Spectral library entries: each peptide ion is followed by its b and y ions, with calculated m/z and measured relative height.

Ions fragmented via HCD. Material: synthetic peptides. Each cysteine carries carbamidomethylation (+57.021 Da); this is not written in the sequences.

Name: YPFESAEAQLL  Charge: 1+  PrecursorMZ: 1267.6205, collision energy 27
261.123  9% = b2
408.192  8% = b3
537.234  22% = b4
624.266  15% = b5
695.304  24% = b6
824.346  68% = b7
895.383  66% = b8
1023.442  100% = b9
1136.526  82% = b10

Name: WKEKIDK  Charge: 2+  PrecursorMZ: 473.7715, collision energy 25
147.113  51% = y1
262.140  12% = y2
315.182  24% = b2
375.224  6% = y3
400.719  7% = b6^2
444.224  8% = b3
503.319  9% = y4
632.361  100% = y5
685.403  9% = b5
760.456  53% = y6
800.430  51% = b6

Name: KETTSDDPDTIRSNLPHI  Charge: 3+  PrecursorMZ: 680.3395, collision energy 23
132.102  7% = y1
258.145  7% = b2
269.161  7% = y2
366.214  19% = y3
525.806  20% = y9^2
631.846  100% = y11^2
662.299  14% = b6
689.360  14% = y12^2
777.326  40% = b7
790.389  12% = y14^2
837.402  39% = b15^2
840.913  10% = y15^2
891.437  30% = y16^2
954.458  10% = b17^2
955.958  33% = y17^2

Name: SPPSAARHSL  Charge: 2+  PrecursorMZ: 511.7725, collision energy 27
185.092  34% = b2
219.134  3% = y2
282.145  4% = b3
356.193  1% = y3
369.177  1% = b4
371.204  1% = y7^2
402.709  3% = b8^2
419.730  34% = y8^2
440.214  2% = b5
446.225  7% = b9^2
468.257  44% = y9^2
511.251  1% = b6
583.331  5% = y5
654.368  5% = y6
667.352  2% = b7
741.400  11% = y7
804.411  3% = b8
838.453  100% = y8

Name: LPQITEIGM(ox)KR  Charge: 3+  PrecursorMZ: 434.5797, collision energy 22
175.119  1% = y1
211.144  9% = b2
254.139  2% = y4^2
303.214  1% = y2
310.681  25% = y5^2
339.203  4% = b3
375.202  1% = y6^2
425.726  10% = y7^2
452.287  2% = b4
482.268  16% = y8^2
507.271  8% = y4
546.298  44% = y9^2
553.334  1% = b5
594.824  100% = y10^2
620.355  3% = y5
682.377  7% = b6
749.397  2% = y6
850.445  3% = y7
963.529  2% = y8

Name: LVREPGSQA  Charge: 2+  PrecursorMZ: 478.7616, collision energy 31
213.160  18% = b2
218.114  11% = y2
249.655  4% = b4^2
298.182  4% = b5^2
305.146  3% = y3
326.692  21% = b6^2
362.167  1% = y4
369.261  23% = b3
370.208  26% = b7^2
434.238  9% = b8^2
459.220  9% = y5
498.303  52% = b4
595.356  10% = b5
652.378  100% = b6
739.410  98% = b7
744.363  48% = y7
843.432  12% = y8
867.468  11% = b8

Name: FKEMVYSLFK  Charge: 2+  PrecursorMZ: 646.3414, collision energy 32
147.113  31% = y1
276.171  70% = b2
294.181  54% = y2
378.718  1% = y6^2
405.213  44% = b3
407.265  21% = y3
494.297  36% = y4
536.254  6% = b4
572.807  43% = y9^2
635.322  5% = b5
657.361  41% = y5
756.429  27% = y6
798.385  2% = b6
885.417  3% = b7
887.470  43% = y7
998.502  16% = b8
1016.512  100% = y8
1144.607  5% = y9

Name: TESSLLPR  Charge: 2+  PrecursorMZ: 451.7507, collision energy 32
175.119  3% = y1
231.098  25% = b2
249.674  1% = y4^2
272.172  17% = y2
293.190  1% = y5^2
318.130  2% = b3
385.256  14% = y3
498.340  11% = y4
585.372  18% = y5
672.404  100% = y6
801.446  6% = y7

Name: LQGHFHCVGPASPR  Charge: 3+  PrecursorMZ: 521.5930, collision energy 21
175.119  1% = y1
242.150  20% = b2
264.150  15% = y5^2
272.172  1% = y2
292.661  6% = y6^2
299.171  2% = b3
342.195  1% = y7^2
359.204  2% = y3
360.682  5% = b6^2
422.211  12% = y8^2
430.241  3% = y4
436.230  3% = b4
440.698  32% = b7^2
490.232  61% = b8^2
490.740  31% = y9^2
518.743  51% = b9^2
527.294  32% = y5
564.274  9% = y10^2
567.269  2% = b10^2
583.299  2% = b5
584.315  64% = y6
602.788  2% = b11^2
632.804  6% = y11^2
646.304  1% = b12^2
661.315  100% = y12^2
683.383  11% = y7
720.358  8% = b6
725.344  11% = y13^2
843.414  4% = y8
880.388  2% = b7
979.457  2% = b8
980.473  2% = y9
1036.478  4% = b9
1127.542  1% = y10

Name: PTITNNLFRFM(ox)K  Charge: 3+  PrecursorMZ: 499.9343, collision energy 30
147.113  65% = y1
199.108  59% = b2
312.192  5% = b3
372.697  7% = y5^2
441.217  5% = y3
486.260  20% = y7^2
527.282  9% = b5
529.293  7% = b9^2
543.282  26% = y8^2
593.805  93% = y9^2
597.318  6% = y4
641.325  19% = b6
650.348  92% = y10^2
700.871  100% = y11^2
744.386  63% = y5
857.470  23% = y6
971.513  10% = y7
1085.556  17% = y8
1186.604  20% = y9